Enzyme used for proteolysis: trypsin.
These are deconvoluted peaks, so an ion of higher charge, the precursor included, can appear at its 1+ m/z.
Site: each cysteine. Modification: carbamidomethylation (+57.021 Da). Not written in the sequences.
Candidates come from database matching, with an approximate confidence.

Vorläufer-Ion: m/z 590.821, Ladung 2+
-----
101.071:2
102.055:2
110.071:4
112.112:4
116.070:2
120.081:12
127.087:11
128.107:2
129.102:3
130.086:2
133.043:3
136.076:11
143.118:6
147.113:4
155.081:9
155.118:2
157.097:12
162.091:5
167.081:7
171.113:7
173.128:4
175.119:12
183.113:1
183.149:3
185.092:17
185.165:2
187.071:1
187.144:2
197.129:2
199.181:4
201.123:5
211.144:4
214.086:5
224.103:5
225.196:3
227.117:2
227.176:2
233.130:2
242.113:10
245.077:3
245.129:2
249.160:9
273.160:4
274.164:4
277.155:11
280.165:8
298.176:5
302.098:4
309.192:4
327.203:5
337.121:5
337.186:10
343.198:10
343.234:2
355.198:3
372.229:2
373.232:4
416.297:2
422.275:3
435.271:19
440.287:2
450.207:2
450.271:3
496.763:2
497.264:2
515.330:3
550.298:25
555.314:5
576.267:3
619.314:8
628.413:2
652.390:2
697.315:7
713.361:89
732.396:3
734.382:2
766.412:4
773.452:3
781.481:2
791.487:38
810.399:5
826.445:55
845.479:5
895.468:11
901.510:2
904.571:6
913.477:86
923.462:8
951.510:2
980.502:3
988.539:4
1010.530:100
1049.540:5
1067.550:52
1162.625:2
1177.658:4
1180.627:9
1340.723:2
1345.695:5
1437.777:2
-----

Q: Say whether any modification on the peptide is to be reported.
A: None.

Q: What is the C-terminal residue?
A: Arginine, i.e. R.

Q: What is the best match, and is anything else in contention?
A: LGPSLYDFLR
Posterior probability: 99%

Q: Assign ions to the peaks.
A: 175.119 -> y(1); 435.271 -> y(3); 550.298 -> y(4); 713.361 -> y(5); 826.445 -> y(6); 913.477 -> y(7); 1010.530 -> y(8); 1067.550 -> y(9); 171.113 -> b(2); 355.198 -> b(4); 895.468 -> y(7)-H2O; 496.763 -> y(8)-H2O++; 1049.540 -> y(9)-H2O; 337.186 -> b(4)-H2O; 450.271 -> b(5)-H2O; 143.118 -> a(2); 327.203 -> a(4); 1180.627 -> p; 127.087 -> int GP-CO; 155.081 -> int GP; 157.097 -> int PS-CO; 167.081 -> int PS-H2O; 173.128 -> int SL-CO; 183.113 -> int SL-H2O; 185.092 -> int PS; 201.123 -> int SL; 224.103 -> int GPS-H2O; 242.113 -> int GPS; 249.160 -> int LY-CO; 277.155 -> int LY; 280.165 -> int PSL-H2O; 298.176 -> int PSL; 576.267 -> int PSLYD; 120.081 -> immonium F; 136.076 -> immonium Y; 497.264 -> y(8)-H2O++ isotope

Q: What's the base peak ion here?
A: m/z 1010.530 is due to y(8), that is, the last 8 residues (PSLYDFLR), charge 1+.

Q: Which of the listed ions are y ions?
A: y1, y3, y4, y5, y6, y7, y8 and y9.

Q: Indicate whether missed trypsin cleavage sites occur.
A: No, none.